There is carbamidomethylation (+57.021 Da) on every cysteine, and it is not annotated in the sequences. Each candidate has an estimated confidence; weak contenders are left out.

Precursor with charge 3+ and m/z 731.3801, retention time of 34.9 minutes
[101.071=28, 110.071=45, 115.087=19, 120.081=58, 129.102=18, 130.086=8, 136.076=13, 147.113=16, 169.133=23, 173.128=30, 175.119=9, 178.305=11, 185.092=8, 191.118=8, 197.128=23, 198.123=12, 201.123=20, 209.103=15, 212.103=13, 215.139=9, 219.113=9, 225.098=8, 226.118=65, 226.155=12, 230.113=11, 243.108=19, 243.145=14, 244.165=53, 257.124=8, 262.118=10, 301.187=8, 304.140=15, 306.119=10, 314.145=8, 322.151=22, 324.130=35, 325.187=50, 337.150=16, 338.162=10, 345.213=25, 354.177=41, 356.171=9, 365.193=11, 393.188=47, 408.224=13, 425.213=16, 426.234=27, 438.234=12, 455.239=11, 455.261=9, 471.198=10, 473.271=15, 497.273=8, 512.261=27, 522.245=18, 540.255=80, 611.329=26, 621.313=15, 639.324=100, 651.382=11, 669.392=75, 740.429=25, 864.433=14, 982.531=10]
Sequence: PSHAFVPQQAFNQAPVQTPK (confidence 0.99)
Formula: C100H150N28O28
Mass error: +0.5 ppm
Backbone bonds with an ion: 13 of 19
Protein match: Calcified cuticle protein CP19.0 (O3P69_013841, A0AAW0SQU2)
Location: 135-154
Organism: Scylla paramamosain
Residues whose order the peaks leave open: P1-S2, P7-Q8, Q9-F11, N12-Q13, P15-V16
Annotated peaks:
147.113  y1
244.165  y2
345.213  y3
473.271  y4
669.392  y6
740.429  y7
982.531  y9
185.092  b2
322.151  b3
393.188  b4
540.255  b5
639.324  b6
864.433  b8
129.102  y1-H2O
130.086  y1-NH3
226.155  y2-H2O
455.261  y4-H2O
651.382  y6-H2O
426.234  y8-NH3++
304.140  b3-H2O
522.245  b5-H2O
621.313  b6-H2O
365.193  a4
512.261  a5
611.329  a6
169.133  int VP-CO
191.118  int AF-CO
197.128  int VP
198.123  int PQ-CO
209.103  int HA
212.103  int QT-H2O
219.113  int AF
225.098  int SH
226.118  int PQ
230.113  int QT
243.108  int NQ
257.124  int QQ
262.118  int FN
314.145  int NQA
325.187  int VPQ
354.177  int PQQ
356.171  int HAF
425.213  int PQQA
455.239  int HAFV
101.071  immonium Q
110.071  immonium H
120.081  immonium F

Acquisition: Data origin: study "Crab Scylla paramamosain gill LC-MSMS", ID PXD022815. Material from Scylla paramamosain was analysed. Enzyme: trypsin. Fragmentation by HCD; spectra measured on Orbitrap Fusion Lumos.